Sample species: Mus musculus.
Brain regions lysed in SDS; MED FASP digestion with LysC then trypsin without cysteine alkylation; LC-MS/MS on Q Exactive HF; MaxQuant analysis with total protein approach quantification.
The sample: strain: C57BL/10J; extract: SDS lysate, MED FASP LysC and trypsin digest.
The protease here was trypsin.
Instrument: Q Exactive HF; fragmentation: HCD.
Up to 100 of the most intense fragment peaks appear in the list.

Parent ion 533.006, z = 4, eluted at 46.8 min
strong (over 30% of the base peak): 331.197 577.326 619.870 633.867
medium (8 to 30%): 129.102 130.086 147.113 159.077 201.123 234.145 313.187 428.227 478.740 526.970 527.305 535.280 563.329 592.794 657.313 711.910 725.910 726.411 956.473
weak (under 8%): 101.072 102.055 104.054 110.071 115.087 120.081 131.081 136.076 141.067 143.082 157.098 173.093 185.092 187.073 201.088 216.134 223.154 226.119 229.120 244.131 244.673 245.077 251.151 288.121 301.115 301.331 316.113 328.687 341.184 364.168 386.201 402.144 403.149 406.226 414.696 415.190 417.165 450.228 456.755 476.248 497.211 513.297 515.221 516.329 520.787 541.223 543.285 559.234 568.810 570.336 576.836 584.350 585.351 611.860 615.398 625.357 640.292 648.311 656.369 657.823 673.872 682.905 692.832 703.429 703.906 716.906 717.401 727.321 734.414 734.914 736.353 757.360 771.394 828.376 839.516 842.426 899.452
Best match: AATGEEVSAEDLGGADLHCRK
Confidence: very high
Molecular formula: C86H141N27O34S; Monoisotopic mass: 2127.9855 Da; Intensity explained: 32%; Backbone bonds with an ion: 16 of 20; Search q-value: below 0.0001; Protein's organism: Mus musculus; Observed mass: 2127.995 Da
Peak assignments: imm E = 102.055; imm H = 110.071; a2 = 115.087; y1-H2O = 129.102; y1-NH3 = 130.086; b2 = 143.082; y1 = 147.113; a3 = 216.134; b3-H2O = 226.119; b3 = 244.131; internal-TGE = 288.121; internal-GGAD = 301.115; internal-GEE = 316.113; y5^2 = 328.687; y6^2 = 386.201; internal-SAED = 403.149; y3 = 406.226; internal-TGEE = 417.165; y8^2 = 450.228; y9^2 = 478.740; y10^2 = 535.280; b6-H2O = 541.223; y4 = 543.285; b6 = 559.234; y11^2 = 592.794; b7-H2O = 640.292; y12-H2O^2 = 648.311; y5 = 656.369; y12^2 = 657.313; y13^2 = 692.832; b8-H2O = 727.321; y14^2 = 736.353; y6 = 771.394; y7 = 842.426; y8 = 899.452; y9 = 956.473